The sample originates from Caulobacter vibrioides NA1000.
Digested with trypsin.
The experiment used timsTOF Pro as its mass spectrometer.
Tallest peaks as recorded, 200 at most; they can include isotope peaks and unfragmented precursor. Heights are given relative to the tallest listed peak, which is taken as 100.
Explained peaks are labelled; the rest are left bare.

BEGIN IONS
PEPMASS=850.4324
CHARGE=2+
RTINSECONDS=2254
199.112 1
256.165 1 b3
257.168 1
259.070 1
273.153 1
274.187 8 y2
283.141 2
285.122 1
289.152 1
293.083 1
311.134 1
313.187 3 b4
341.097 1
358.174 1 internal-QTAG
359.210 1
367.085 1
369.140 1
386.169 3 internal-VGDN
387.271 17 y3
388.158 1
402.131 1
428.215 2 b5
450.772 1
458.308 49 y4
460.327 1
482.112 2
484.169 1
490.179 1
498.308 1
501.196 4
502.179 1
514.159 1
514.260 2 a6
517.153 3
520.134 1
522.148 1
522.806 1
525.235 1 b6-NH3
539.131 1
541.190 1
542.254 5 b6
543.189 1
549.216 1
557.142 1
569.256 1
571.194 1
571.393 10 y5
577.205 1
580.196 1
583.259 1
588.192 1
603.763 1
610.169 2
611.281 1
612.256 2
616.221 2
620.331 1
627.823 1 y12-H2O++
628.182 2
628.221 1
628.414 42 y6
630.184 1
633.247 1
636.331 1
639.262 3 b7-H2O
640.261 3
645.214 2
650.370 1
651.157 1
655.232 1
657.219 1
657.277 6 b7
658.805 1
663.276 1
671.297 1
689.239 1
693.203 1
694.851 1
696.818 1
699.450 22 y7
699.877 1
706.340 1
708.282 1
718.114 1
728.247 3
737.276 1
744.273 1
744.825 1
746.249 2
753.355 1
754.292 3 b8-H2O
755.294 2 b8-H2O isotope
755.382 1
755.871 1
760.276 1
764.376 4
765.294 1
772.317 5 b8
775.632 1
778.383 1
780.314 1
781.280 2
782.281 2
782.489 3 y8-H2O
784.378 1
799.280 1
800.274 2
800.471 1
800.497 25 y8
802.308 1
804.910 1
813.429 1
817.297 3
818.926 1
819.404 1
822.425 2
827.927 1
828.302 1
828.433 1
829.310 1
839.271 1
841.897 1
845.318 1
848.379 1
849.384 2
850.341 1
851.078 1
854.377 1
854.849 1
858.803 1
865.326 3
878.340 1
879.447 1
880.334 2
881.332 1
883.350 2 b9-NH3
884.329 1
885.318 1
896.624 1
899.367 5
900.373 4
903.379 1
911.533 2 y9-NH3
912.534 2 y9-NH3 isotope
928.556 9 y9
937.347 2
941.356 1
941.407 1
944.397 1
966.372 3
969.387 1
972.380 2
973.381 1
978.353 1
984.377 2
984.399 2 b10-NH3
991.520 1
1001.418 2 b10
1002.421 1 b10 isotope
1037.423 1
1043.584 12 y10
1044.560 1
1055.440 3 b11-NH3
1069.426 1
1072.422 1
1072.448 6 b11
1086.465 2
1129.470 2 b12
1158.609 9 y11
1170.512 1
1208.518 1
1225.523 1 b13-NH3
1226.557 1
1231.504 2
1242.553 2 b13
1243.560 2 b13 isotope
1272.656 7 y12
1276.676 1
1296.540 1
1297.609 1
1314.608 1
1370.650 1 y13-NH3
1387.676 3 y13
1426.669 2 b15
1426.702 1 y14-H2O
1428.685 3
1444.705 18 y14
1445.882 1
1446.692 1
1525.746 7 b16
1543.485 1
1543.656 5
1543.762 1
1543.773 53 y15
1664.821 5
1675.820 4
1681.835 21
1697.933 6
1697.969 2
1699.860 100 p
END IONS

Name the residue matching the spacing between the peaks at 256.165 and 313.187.
The interval measures 57.022 and matches glycine (G), residue mass 57.021.

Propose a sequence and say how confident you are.
  GVVGDNDDQTAGIAIVR 0.99

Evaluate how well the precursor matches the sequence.
Taking 850.4341 as the calculated m/z, the error equals -2.0 ppm.

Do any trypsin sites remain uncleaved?
No.